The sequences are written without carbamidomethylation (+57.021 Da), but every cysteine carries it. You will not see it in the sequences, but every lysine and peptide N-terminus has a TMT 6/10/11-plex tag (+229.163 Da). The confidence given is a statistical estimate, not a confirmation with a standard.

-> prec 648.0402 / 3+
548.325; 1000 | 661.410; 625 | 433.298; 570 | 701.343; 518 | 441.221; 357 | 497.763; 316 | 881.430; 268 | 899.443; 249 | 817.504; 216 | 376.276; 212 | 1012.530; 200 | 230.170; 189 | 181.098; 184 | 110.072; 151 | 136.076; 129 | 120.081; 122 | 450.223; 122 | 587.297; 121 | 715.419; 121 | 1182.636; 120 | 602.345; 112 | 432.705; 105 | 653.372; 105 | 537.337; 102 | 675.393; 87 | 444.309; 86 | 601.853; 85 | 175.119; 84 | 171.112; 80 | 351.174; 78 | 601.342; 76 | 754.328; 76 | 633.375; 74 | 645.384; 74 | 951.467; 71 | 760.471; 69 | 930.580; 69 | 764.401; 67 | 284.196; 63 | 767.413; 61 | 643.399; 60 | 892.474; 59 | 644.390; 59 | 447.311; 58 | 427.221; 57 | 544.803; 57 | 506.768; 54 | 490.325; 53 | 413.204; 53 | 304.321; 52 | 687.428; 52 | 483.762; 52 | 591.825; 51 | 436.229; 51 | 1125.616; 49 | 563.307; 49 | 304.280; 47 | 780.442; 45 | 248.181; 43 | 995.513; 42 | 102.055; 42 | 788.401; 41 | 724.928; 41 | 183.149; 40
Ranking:
#1 NNENPTLLGVLN[Deamidated]GK (almost certain, 99%)
Modified residues: deamidation on N12; Molecular formula: C79[13C]8H146N20[15N]2O27; Explained intensity: 56%; Bonds covered: 10 of 13; Order not shown by the fragments: N1-E3, P5-T6
Labelled peaks: 548.325 = y_3 | 661.410 = y_4 | 433.298 = y_2 | 701.343 = b_4 | 881.430 = b_6-H2O | 899.443 = b_6 | 817.504 = y_6 | 376.276 = y_1 | 1012.530 = b_7 | 230.170 = cleaved tag | 587.297 = b_3 | 1182.636 = b_9 | 171.112 = internal-LG | 760.471 = y_5 | 930.580 = y_7 | 284.196 = internal-LLG | 643.399 = y_4-H2O | 644.390 = y_4-NH3 | 1125.616 = b_8 | 995.513 = b_7-NH3 | 102.055 = E immonium

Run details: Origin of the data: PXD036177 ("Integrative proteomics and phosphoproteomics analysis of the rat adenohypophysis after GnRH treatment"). Sample from Rattus norvegicus. Sample details: material: adenohypophysis; multiplexed conditions: negative control and GnRH (gonadorelin) treated. Proteins were digested with trypsin. Instrument: Q Exactive HF; fragmentation: HCD.